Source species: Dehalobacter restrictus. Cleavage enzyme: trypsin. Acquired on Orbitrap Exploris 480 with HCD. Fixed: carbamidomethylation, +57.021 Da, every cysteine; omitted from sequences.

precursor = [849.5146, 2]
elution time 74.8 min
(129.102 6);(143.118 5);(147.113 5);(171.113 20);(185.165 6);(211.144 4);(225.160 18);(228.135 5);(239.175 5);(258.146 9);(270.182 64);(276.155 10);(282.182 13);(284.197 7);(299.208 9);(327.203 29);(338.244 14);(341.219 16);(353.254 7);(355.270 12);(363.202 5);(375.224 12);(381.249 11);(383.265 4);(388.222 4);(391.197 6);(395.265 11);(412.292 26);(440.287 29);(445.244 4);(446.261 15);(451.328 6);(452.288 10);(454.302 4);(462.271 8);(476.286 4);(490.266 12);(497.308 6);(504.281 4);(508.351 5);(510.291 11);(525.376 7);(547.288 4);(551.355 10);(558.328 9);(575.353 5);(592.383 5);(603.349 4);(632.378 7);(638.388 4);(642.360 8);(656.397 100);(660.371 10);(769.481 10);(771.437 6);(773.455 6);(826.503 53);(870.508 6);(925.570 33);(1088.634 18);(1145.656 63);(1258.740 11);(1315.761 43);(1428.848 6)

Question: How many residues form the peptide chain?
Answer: The peptide is 17 residues long.

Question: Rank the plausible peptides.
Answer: IGVIGLGYVGLPLAVEK
Reliability: 0.99

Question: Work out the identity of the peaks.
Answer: y1+ (147.113) | y2+ (276.155) | y3+ (375.224) | y4+ (446.261) | y6+ (656.397) | y7+ (769.481) | y8+ (826.503) | y9+ (925.570) | y10+ (1088.634) | y11+ (1145.656) | y12+ (1258.740) | y13+ (1315.761) | y14+ (1428.848) | b2+ (171.113) | b3+ (270.182) | b4+ (383.265) | b5+ (440.287) | b8+ (773.455) | y1-H2O+ (129.102) | y2-H2O+ (258.146) | y6-H2O+ (638.388) | b7-H2O+ (592.383) | a2+ (143.118) | a4+ (355.270) | a5+ (412.292) | int(LP) (211.144) | int(GLG) (228.135) | int(PLA) (282.182) | int(IGL) (284.197) | int(GVIG) (327.203) | int(IGLG) (341.219) | int(GLPL) (381.249) | int(GLGY) (391.197) | int(LPLA) (395.265) | int(PLAVE) (510.291)

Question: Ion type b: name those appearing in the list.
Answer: b2, b3, b4, b5 and b8.